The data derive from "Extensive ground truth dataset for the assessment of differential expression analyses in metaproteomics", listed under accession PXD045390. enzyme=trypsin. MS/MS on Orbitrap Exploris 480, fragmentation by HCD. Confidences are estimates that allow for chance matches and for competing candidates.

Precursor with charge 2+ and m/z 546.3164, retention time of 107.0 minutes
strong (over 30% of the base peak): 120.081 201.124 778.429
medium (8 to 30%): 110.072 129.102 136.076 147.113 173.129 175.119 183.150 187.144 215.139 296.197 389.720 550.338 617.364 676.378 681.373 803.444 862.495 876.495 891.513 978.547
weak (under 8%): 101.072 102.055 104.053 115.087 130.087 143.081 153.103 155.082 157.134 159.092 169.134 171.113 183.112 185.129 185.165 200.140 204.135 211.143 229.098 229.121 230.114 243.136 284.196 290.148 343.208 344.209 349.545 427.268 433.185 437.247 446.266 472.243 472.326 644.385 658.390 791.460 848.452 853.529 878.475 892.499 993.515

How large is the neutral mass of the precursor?
Neutral mass = 2 × (m/z − 1.00728) = 1090.618 Da.

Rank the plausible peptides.
LSLPMIYVR - 0.99

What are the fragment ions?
{"y6": 778.43, "b2": 201.12, "y6(2+)": 389.72, "y1": 175.12, "y4": 550.34, "a2": 173.13, "y5": 681.37, "y8": 978.55, "y7": 891.51, "immonium Y": 136.08, "b3-H2O": 296.20, "internal LP-CO": 183.15, "b2-H2O": 183.11, "internal LP": 211.14, "immonium M": 104.05, "y3": 437.25, "y7(2+)": 446.27}

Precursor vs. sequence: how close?
-2.4 ppm, based on a calculated m/z of 546.3177.